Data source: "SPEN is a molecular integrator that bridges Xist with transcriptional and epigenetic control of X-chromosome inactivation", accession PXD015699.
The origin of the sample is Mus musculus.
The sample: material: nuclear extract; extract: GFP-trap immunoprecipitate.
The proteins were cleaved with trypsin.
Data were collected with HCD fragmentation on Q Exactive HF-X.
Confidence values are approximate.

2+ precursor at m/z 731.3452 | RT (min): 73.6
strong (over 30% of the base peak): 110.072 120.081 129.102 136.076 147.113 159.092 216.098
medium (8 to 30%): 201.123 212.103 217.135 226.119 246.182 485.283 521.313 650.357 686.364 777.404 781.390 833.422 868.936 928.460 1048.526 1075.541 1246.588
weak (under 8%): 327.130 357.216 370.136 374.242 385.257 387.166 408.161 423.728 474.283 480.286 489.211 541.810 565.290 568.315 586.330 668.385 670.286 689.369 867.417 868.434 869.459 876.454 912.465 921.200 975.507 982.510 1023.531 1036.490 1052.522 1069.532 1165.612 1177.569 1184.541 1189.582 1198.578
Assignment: NTGNFFMEFQVK
Match confidence: confident, 99%
Modifications: none
Formula: C67H96N16O19S
Precursor error: +0.0 ppm
Backbone bonds with an ion: 10 of 11
Annotated peaks: y1 at 147.113, y2 at 246.182, y3 at 374.242, y4 at 521.313, y5 at 650.357, y6 at 781.390, y7 at 928.460, y8 at 1075.541, y9 at 1189.582, y10 at 1246.588, b2 at 216.098, b4 at 387.166, y1-H2O at 129.102, y3-NH3 at 357.216, b4-NH3 at 370.136, int. FME at 408.161, imm F at 120.081